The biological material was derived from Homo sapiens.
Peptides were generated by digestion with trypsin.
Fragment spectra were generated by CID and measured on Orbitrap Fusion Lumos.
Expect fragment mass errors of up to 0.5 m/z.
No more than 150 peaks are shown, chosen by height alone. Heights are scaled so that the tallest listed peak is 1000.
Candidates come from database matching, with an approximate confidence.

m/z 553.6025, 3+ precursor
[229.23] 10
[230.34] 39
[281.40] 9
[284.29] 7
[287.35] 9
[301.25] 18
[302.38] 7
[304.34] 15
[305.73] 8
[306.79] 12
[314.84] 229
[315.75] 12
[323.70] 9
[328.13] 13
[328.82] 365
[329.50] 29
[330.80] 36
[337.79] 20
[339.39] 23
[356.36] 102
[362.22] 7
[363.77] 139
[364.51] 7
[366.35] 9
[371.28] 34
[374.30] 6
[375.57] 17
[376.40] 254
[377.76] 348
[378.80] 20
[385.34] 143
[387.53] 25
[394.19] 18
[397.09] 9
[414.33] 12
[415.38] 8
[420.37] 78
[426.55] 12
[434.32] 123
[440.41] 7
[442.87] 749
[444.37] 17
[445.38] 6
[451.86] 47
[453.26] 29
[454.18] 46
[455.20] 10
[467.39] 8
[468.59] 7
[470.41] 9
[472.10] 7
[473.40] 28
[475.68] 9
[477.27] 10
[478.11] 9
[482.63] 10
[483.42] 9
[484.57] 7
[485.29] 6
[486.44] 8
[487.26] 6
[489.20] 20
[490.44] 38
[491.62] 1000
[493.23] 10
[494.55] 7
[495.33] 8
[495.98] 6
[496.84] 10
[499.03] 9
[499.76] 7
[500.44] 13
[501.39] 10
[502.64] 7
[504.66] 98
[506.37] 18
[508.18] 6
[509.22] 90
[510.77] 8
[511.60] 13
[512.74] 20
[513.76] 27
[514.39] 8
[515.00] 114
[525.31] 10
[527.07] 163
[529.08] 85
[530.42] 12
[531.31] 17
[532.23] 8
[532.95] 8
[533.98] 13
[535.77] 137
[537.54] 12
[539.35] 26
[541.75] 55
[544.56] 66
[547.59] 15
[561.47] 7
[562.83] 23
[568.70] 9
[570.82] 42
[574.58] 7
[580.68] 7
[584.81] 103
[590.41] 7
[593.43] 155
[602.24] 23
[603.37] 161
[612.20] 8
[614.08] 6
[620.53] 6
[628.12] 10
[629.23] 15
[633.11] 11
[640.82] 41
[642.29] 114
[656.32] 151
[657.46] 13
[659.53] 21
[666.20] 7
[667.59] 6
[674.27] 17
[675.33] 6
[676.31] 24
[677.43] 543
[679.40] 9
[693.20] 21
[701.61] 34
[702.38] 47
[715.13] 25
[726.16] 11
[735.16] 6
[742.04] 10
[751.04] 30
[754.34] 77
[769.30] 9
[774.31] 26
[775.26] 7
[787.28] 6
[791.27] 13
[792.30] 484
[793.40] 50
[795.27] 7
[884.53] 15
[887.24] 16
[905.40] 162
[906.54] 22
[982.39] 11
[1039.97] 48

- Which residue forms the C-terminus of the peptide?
  Lysine (K).

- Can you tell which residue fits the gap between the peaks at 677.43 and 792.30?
  The distance between the peaks is 114.87, which fits the residue mass of aspartate (D), 115.03.

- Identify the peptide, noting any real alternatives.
  [TMT6plex]-GS[Phospho]YHLDWDK[TMT6plex] (99%)

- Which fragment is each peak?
    328.82 b4-98^2+
  339.39 y3^2+
  356.36 b2-98
  376.40 y1
  377.76 b4^2+
  385.34 b5-98^2+
  434.32 b5^2+
  442.87 b6-98^2+
  453.26 y5^2+
  454.18 b2
  455.20 b2 isotope
  473.40 y2-18
  491.62 b6^2+ or y2
  535.77 b7-98^2+
  584.81 b7^2+
  593.43 b8-98^2+
  603.37 y7^2+
  642.29 b8^2+
  656.32 b4-98
  657.46 b4-98 isotope
  677.43 y3
  754.34 b4
  792.30 y4
  793.40 y4 isotope
  905.40 y5
  906.54 y5 isotope